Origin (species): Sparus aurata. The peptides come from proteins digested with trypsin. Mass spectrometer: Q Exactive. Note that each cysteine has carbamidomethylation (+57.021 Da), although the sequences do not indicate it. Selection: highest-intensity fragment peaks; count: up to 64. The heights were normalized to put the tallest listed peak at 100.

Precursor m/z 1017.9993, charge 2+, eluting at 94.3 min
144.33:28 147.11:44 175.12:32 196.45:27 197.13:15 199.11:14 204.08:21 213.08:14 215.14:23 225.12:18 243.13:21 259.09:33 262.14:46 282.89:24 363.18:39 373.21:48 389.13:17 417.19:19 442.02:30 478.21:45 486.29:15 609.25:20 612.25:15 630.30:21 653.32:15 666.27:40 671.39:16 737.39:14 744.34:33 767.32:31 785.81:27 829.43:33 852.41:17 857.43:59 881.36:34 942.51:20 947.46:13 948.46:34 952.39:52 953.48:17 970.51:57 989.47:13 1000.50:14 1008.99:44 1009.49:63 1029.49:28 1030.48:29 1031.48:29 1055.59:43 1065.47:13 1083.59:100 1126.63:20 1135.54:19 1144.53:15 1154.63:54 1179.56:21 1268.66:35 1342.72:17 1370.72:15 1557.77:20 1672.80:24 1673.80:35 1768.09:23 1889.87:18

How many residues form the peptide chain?
Peptide length = 18 residues.

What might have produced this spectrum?
RMENVNILIANTGMDTDK, probability 99%

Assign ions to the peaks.
1083.59 b9+ | 1009.49 precursor-NH3++ | 857.43 b7+ | 970.51 b8+ | 1154.63 b10+ | 952.39 y9+ | 262.14 y2+ | 478.21 y4+ | 147.11 y1+ | 1008.99 precursor-H2O++ | 1055.59 a9+ | 666.27 y6+ | 363.18 y3+ | 1268.66 b11+ | 1673.80 b15+ M+1 | 881.36 y8+ | 744.34 b6+ | 829.43 a7+ | 767.32 y7+ | 1672.80 b15+ | 630.30 b5+ | 609.25 y5+ | 942.51 a8+ | 1557.77 b14+ | 1126.63 a10+ | 417.19 b3+ | 953.48 b8-NH3+ | 1065.47 y10+

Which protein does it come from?
T-complex protein 1 subunit beta (CCT2, A0A671W8P1), residues 231 to 248.

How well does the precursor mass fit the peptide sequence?
Using the theoretical m/z of 1018.0010, one obtains an error of -1.7 ppm.

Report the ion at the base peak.
Identity of m/z 1083.59: b9+ - the first 9 residues (RMENVNILI), charge 1+.

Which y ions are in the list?
y1, y2, y3, y4, y5, y6, y7, y8, y9 and y10.